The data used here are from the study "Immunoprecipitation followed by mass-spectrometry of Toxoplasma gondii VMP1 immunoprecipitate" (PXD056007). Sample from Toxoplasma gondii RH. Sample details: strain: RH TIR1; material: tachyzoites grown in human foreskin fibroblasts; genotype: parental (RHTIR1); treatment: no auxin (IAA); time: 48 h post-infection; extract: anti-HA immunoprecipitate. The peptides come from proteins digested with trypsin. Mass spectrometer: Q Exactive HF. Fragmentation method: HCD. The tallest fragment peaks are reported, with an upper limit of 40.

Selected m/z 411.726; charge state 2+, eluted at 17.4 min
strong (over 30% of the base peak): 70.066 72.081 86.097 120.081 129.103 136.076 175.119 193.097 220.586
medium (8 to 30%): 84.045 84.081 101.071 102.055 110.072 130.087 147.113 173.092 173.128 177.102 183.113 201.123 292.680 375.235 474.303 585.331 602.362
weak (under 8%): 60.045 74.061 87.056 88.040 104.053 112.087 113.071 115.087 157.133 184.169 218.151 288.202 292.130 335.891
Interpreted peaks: y1 +R 175.12; y2 +I 288.20; y3 +S 375.24; y4 +V 474.30; y5 +Q 602.36; y5-NH3 585.33; y5-H2O 2+ 292.68; a2 193.10; int(SI-CO) 173.13; int(SI-H2O) 183.11; int(SI) 201.12; int(YQ) 292.13; immonium S 60.05; immonium V 72.08; immonium Q-NH3 84.05; immonium L/I 86.10; immonium Q 101.07; immonium R-NH3 112.09; immonium Y 136.08
Interpretation: GYQVSIR
Posterior probability: 99%
Other contenders: none
Monoisotopic mass: 821.4396 Da | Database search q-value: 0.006 | Protein's organism: Toxoplasma gondii | Neutral mass: 821.437 Da | Residues whose order the peaks leave open: G1-Y2